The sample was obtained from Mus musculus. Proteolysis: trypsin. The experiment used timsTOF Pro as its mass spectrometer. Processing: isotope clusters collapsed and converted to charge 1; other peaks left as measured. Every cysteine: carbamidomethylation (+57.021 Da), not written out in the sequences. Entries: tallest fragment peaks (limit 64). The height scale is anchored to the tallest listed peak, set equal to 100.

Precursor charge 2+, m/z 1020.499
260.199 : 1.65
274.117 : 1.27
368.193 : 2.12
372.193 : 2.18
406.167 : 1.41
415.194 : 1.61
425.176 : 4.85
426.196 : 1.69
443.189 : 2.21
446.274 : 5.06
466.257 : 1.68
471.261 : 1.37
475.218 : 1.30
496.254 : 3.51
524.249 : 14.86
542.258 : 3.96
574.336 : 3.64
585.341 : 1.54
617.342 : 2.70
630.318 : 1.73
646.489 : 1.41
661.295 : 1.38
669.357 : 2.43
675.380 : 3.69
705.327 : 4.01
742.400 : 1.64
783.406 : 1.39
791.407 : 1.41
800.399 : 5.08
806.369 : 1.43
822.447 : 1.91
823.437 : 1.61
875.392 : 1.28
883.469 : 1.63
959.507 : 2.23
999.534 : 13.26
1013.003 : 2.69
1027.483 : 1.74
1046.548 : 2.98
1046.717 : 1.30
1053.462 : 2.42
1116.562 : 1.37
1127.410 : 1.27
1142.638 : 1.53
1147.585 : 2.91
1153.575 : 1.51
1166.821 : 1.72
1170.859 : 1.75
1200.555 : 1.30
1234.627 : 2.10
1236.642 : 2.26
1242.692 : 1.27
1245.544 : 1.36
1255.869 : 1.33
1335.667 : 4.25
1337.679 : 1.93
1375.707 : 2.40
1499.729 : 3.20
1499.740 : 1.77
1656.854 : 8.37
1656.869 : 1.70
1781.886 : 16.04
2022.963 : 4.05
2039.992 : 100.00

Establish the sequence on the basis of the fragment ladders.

A precursor at m/z 1020.499 with charge 2+ means a neutral mass of 2038.983 Da.

y series, C-terminal end first, starting from the mass of water plus a proton (19.018):
y2 260.199: +241.181 = a gap (could be K + L/I, in either order)
y3 446.274: +186.075 = W
y4 574.336: +128.062 = Q
y5 675.380: +101.044 = T
y6 822.447: +147.067 = F
y7 959.507: +137.060 = H
y8 1046.548: +87.041 = S
y9 1147.585: +101.037 = T
y10 1234.627: +87.042 = S
y11 1335.667: +101.040 = T
y? 1781.886: +446.219 = a stretch that the mass alone does not identify
Delta mass, final y ion to intact peptide (MH+): 258.10 = perhaps E + E

The b series is read from the N-terminus and starts from a proton (1.007):
b? 443.189: +442.182 = a stretch that the mass alone does not identify
b? 542.258: +99.069 = V
b? 705.327: +163.069 = Y
b? 806.369: +101.042 = T

Given the precursor mass, the b ion at 443.189 and the y ion at 1781.886 break bonds that are 184.08 apart: a gap (could be P + S, in either order)

Combined: [258.10][184.08]VYTSTSHFTQW[241.181]. These steps give only the mass of each gap.

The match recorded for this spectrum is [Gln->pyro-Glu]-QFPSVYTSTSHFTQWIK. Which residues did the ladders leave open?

258.10: [Gln->pyro-Glu]-QF, 258.100 by calculation
184.08: PS, 184.085 by calculation
241.181: IK, 241.179 by calculation
The peptide's calculated mass is 2038.979 Da.

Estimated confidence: confident
Peak identities:
| m/z | ion |
|---|---|
| 260.199 | y2 |
| 446.274 | y3 |
| 574.336 | y4 |
| 675.380 | y5 |
| 822.447 | y6 |
| 959.507 | y7 |
| 1046.548 | y8 |
| 1147.585 | y9 |
| 1234.627 | y10 |
| 1335.667 | y11 |
| 1781.886 | y15 |
| 443.189 | b4 |
| 542.258 | b5 |
| 705.327 | b6 |
| 806.369 | b7 |
| 425.176 | b4-H2O |
| 524.249 | b5-H2O |
| 875.392 | b8-H2O |
| 415.194 | a4 |
| 2039.992 | prec |